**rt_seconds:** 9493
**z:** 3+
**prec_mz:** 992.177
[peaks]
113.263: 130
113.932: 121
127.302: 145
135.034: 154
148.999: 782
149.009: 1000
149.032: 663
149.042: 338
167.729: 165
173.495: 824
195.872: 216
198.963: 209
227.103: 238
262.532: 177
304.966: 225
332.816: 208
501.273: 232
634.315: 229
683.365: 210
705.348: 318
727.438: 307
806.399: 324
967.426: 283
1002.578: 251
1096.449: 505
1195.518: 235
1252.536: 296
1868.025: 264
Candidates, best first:
- VLSTLNVLVTPELLETGVEC(cm)TASN(deam)DLGK - 80%
Measured neutral mass: 2973.509 Da
Interpreted peaks:
m/z 1096.449: y(10)
m/z 806.399: y(8)
m/z 705.348: y(7)
m/z 727.438: b(7)
m/z 1252.536: y(12)
m/z 1195.518: y(11)
m/z 634.315: y(6)
m/z 683.365: int PELLET

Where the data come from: The sample was taken from Homo sapiens. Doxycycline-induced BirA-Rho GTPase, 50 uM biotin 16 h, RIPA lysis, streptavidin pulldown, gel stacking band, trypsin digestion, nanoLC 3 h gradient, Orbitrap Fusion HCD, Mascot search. Sample details: material: immortalized podocytes, streptavidin pulldown; treatment: BioID bait Cdc42; genotype: wild type. Protein digestion was performed with trypsin. What were the spectra measured on? Orbitrap Fusion.